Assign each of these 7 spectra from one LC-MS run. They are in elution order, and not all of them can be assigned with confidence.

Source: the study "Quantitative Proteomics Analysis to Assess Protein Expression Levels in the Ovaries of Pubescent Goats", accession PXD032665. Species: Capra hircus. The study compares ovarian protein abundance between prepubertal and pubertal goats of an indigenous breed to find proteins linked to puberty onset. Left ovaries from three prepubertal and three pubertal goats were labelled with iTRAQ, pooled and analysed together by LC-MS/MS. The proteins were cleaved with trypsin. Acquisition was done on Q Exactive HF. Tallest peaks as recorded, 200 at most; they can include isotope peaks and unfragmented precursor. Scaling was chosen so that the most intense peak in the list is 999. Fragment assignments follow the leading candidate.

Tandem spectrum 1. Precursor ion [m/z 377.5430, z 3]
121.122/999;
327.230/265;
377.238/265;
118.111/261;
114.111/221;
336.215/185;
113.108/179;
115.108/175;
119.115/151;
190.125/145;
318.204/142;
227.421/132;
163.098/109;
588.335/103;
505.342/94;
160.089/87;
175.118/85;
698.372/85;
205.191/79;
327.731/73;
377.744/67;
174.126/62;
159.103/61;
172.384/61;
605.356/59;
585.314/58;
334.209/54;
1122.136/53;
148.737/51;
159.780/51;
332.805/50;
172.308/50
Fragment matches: no assignments
Sequences that fit: no peptide assigned

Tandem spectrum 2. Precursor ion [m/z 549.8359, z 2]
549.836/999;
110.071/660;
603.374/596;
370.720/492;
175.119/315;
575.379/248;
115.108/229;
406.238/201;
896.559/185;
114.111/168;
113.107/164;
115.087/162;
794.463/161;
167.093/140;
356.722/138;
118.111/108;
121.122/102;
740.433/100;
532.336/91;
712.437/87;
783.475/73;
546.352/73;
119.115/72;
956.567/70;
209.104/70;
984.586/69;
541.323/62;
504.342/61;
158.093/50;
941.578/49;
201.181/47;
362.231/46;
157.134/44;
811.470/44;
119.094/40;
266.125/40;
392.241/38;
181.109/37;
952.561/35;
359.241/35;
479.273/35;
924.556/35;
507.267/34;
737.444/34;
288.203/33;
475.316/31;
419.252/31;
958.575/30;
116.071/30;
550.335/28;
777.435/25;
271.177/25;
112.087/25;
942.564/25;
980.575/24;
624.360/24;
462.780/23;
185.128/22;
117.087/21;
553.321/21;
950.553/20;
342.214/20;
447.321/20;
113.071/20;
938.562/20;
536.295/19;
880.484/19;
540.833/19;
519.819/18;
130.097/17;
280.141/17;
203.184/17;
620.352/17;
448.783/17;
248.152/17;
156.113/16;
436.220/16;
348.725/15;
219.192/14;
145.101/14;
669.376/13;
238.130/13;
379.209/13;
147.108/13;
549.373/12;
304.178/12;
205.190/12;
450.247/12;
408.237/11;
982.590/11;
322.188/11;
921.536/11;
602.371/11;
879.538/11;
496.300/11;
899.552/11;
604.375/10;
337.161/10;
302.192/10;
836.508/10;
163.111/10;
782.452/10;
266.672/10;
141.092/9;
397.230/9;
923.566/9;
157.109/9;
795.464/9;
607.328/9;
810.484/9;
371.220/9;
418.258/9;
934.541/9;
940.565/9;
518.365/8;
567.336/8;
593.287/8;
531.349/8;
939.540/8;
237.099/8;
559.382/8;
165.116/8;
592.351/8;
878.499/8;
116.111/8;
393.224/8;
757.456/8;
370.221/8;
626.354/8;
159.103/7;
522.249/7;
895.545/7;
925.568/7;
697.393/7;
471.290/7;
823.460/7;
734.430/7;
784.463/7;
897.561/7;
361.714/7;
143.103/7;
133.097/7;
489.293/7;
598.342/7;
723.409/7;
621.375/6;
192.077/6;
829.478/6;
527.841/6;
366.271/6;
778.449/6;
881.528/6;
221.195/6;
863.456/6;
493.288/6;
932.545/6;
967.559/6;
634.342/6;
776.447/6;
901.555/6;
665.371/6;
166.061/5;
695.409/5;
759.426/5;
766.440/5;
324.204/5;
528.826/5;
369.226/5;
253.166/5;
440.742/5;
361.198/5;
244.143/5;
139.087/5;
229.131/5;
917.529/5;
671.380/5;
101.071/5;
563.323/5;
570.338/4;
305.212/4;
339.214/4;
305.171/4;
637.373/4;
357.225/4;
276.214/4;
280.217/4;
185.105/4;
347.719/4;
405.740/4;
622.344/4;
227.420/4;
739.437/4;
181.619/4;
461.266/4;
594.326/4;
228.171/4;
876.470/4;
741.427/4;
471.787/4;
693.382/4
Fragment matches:
  175.119 y1 +R
  288.203 y2 +L
  359.241 y3 +A
  496.300 y4 +H
  553.321 y5 +G
  546.352 b3 +(+304.21)-ALG
  603.374 b4 +G
  740.433 b5 +H
  370.720 b5(2+)
  811.470 b6 +A
  406.238 b6(2+)
  924.556 b7 +L
  462.780 b7(2+)
  157.109 y1-H2O
  158.093 y1-NH3
  271.177 y2-NH3
  342.214 y3-NH3
  479.273 y4-NH3
  536.295 y5-NH3
  361.714 b5-H2O(2+)
  397.230 b6-H2O(2+)
  518.365 a3
  575.379 a4
  712.437 a5
  783.475 a6
  896.559 a7
  540.833 parent-H2O(2+)
  541.323 parent-NH3(2+)
  549.836 parent(2+)
  157.134 int(AL-CO)
  181.109 int(HA-CO)
  185.128 int(AL)
  209.104 int(HA)
  266.125 int(GHA)
  322.188 int(HAL)
  379.209 int(GHAL)
  110.071 Imm-H
  112.087 Imm-R-NH3
  305.212 cleaved tag
  113.107 reporter
  114.111 reporter
  115.108 reporter
  116.111 reporter
  118.111 reporter
  119.115 reporter
  121.122 reporter
  371.220 b5(2+) iso1
  550.335 parent(2+) iso1
  604.375 b4 iso1
  897.561 a7 iso1
Sequences that fit:
1. (+304.21)-ALGGHALR - 45%

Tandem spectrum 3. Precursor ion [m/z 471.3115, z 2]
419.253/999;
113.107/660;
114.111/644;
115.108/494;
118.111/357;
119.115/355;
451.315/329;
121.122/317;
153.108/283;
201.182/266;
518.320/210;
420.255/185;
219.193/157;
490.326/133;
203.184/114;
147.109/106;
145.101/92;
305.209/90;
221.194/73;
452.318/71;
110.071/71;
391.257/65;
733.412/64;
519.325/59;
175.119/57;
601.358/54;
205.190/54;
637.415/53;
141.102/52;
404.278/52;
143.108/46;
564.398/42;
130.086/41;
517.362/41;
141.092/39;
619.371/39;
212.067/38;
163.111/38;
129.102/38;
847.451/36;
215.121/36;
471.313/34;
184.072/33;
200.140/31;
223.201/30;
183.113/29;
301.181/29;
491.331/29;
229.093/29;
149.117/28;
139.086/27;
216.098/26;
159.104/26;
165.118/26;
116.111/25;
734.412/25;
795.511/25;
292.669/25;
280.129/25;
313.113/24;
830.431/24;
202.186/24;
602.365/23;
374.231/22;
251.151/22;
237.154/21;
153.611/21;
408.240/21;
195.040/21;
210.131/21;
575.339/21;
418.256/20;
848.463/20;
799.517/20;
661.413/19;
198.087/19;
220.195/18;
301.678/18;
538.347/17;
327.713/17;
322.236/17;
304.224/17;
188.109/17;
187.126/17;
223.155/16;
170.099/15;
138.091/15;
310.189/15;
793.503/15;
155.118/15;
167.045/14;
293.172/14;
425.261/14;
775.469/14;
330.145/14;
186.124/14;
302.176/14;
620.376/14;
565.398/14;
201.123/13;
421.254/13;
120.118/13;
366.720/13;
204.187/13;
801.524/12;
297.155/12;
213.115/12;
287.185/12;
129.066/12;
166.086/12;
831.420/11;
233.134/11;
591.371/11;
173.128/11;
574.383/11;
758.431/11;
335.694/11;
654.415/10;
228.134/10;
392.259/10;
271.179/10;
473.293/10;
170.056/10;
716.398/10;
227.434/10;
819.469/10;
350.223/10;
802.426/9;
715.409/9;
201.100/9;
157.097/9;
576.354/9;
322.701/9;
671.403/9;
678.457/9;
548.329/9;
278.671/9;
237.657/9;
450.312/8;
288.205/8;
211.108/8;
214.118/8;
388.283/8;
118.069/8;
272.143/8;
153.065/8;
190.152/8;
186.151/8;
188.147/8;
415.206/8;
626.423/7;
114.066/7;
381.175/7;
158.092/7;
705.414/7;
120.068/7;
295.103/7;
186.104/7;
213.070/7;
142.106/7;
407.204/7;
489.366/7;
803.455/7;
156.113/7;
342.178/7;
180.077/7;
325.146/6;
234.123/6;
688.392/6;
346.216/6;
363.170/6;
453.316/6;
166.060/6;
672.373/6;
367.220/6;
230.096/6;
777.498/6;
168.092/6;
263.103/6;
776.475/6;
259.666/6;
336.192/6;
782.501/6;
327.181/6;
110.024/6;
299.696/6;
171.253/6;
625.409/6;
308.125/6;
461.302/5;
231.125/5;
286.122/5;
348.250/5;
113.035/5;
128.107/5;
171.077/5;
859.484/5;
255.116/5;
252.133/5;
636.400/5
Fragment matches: no assignments
Sequences that fit: unidentified

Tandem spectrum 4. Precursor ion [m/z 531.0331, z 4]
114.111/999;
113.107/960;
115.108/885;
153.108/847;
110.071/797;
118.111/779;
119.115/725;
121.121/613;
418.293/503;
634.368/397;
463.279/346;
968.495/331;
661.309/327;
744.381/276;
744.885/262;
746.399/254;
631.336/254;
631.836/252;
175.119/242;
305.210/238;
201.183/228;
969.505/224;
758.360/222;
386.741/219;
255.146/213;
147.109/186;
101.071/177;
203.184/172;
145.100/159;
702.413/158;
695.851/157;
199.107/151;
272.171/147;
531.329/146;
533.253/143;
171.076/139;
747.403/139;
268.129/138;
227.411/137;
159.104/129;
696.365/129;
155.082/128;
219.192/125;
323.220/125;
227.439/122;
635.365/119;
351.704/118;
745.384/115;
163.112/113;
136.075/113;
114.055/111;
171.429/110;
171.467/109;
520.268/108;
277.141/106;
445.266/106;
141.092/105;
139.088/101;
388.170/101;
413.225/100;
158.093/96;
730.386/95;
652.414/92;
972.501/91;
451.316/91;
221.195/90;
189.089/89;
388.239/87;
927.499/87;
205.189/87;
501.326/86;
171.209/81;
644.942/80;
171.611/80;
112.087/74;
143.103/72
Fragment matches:
  175.119 y1 +R
  272.171 y2 +P
  533.253 y4 +C(+57.02)T
  661.309 y6 +GA
  758.360 y7 +P
  968.495 y9 +PL
  631.336 y11(2+) +HR
  695.851 y12(2+) +E
  744.381 y13(2+) +P
  418.293 b1 +(+304.21)-L
  634.368 b3 +TD
  158.093 y1-NH3
  255.146 y2-NH3
  501.326 b2-H2O
  110.071 Imm-H
  112.087 Imm-R-NH3
  305.210 cleaved tag
  113.107 reporter
  114.111 reporter
  115.108 reporter
  118.111 reporter
  119.115 reporter
  121.121 reporter
  631.836 y11(2+) iso1
  744.885 y13(2+) iso1
  745.384 y13(2+) iso2
  969.505 y9 iso1
Sequences that fit:
1. (+304.21)-LTDPEHRPLPGAC(+57.02)TPR - 99%
Calculated mass: 2120.1104 Da; Mass error: -3.3 ppm; Bonds covered: 10 of 15; Protein: Piezo type mechanosensitive ion channel component 1 (Er blood group) (PIEZO1, A0A452FKW4); Order not shown by the fragments: T2-D3, H6-R7, P8-L9, G11-A12, C13-T14

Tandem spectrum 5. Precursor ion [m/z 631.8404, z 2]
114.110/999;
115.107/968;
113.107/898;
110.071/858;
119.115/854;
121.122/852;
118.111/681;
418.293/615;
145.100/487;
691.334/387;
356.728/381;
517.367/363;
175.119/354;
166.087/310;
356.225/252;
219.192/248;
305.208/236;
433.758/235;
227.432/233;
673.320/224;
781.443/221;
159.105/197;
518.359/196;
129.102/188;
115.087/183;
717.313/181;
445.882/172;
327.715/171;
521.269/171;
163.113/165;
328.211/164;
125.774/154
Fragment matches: no assignments
Sequences that fit: not identified

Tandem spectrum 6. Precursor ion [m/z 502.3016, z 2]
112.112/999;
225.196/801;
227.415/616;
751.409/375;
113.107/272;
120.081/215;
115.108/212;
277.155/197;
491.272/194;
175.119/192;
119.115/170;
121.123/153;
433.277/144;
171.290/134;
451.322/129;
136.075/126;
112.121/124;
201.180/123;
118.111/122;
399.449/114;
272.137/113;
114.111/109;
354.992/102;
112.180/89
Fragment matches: no assignments
Sequences that fit: no peptide assigned

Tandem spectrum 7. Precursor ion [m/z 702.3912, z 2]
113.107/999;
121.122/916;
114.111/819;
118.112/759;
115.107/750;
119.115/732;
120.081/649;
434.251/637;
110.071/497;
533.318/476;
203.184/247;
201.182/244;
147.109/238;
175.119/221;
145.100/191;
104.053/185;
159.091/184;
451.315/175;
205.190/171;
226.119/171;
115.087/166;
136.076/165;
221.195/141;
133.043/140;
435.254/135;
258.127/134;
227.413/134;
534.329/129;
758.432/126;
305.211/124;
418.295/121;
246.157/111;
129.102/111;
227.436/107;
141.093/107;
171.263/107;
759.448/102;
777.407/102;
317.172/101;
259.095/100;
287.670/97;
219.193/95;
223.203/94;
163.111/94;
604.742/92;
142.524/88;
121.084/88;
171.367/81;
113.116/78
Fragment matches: no assignments
Sequences that fit: no reliable match